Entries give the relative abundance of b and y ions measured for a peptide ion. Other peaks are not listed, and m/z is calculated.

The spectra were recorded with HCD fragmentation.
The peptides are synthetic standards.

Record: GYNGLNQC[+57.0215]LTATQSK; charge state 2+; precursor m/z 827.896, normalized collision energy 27
147.113  4 = y1; 221.092  12 = b2; 234.145  23 = y2; 335.135  9 = b3; 362.203  18 = y3;
392.156  21 = b4; 463.251  44 = y4; 505.241  7 = b5; 518.758  1 = y9^2; 534.288  35 = y5;
575.780  6 = y10^2; 619.283  3 = b6; 632.322  3 = y11^2; 635.336  48 = y6; 660.832  4 = y12^2;
717.854  21 = y13^2; 747.342  7 = b7; 748.420  28 = y7; 907.373  2 = b8; 908.451  57 = y8;
1020.457  3 = b9; 1036.509  40 = y9; 1121.504  2 = b10; 1150.552  100 = y10; 1192.542  2 = b11;
1263.636  15 = y11; 1320.658  28 = y12; 1421.648  1 = b13; 1434.701  5 = y13

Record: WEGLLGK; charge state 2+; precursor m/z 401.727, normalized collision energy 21
147.113  5 = y1; 204.134  20 = y2; 316.129  29 = b2; 317.218  11 = y3; 373.151  3 = b3;
430.302  5 = y4; 486.235  2 = b4; 487.324  100 = y5; 616.366  73 = y6

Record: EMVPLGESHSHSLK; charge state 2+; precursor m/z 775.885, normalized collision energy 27
147.113  2 = y1; 261.090  29 = b2; 347.229  2 = y3; 360.159  4 = b3; 491.241  2 = y9^2;
547.783  4 = y10^2; 571.320  4 = y5; 596.309  100 = y11^2; 645.844  17 = y12^2; 702.832  2 = b13^2;
795.411  5 = y7; 924.453  3 = y8; 981.475  12 = y9; 1094.559  4 = y10; 1191.612  50 = y11

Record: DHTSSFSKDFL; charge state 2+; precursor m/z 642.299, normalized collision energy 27
132.102  3 = y1; 253.093  100 = b2; 279.170  15 = y2; 354.141  24 = b3; 441.173  6 = b4;
445.704  3 = b8^2; 503.217  33 = b9^2; 522.292  8 = y4; 576.751  38 = b10^2; 584.785  11 = y10^2;
609.324  10 = y5; 675.273  4 = b6; 756.393  5 = y6; 762.305  7 = b7; 843.425  9 = y7;
890.400  8 = b8; 930.457  20 = y8; 1005.427  9 = b9; 1031.504  31 = y9; 1152.496  4 = b10